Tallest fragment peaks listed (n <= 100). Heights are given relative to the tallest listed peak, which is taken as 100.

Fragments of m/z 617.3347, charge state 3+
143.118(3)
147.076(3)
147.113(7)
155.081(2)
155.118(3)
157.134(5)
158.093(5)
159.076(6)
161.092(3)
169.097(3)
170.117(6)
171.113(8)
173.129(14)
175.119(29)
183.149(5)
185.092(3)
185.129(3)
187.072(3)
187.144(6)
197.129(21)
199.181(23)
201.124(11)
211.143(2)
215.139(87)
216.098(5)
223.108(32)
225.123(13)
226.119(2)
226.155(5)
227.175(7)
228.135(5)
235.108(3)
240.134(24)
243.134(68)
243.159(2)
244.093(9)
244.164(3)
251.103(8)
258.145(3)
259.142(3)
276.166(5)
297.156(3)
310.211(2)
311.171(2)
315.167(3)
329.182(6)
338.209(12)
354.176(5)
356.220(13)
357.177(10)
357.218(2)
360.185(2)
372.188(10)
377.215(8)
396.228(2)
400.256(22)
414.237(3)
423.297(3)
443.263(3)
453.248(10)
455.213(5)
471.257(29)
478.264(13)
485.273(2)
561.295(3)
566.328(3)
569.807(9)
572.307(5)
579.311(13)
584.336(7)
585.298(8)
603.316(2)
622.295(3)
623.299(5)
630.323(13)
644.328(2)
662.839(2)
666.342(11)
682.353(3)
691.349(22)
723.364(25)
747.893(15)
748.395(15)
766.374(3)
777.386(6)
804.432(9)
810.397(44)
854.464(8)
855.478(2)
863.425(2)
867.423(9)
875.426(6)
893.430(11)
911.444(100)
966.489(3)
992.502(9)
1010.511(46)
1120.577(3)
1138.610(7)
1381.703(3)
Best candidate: ELLIGGEKVTSGSTTTTR, confident
Mods: none
Chemical formula: C77H136N22O30
Intensity explained: 70%
Bonds covered: 15 of 17
Observed mass: 1848.982 Da
Residues whose order the peaks leave open: E1-L2, G6-E7
Annotation: int IG-CO 143.118 | y1-NH3 158.093 | int GE-CO 159.076 | int IG 171.113 | int VT-CO 173.129 | y1 175.119 | int GE 187.072 | int LL-CO 199.181 | int VT 201.124 | a2 215.139 | b2-H2O 225.123 | int LL 227.175 | int IGG 228.135 | int EK-H2O 240.134 | b2 243.134 | int GGE 244.093 | int EK 258.145 | y2-NH3 259.142 | y2 276.166 | int GEK-H2O 297.156 | int GEK 315.167 | b3-H2O 338.209 | b3 356.220 | int IGGE 357.177 | y3-NH3 360.185 | int GGEK 372.188 | y3 377.215 | int GEKV 414.237 | y4 478.264 | y5-H2O 561.295 | y11^2+ 569.807 | y5 579.311 | y13^2+ 662.839 | y6 666.342 | y14^2+ 691.349 | y7 723.364 | y15^2+ 747.893 | y15^2+ iso1 748.395 | y16^2+ 804.432 | y8 810.397 | y9-H2O 893.430 | y9 911.444 | y10-H2O 992.502 | y10 1010.511 | y11 1138.610 | y14 1381.703

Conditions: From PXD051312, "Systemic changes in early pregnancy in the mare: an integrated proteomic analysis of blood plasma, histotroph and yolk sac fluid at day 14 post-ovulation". The sample material stems from Equus caballus. Protein cleavage by trypsin. Ion dissociation was performed by HCD.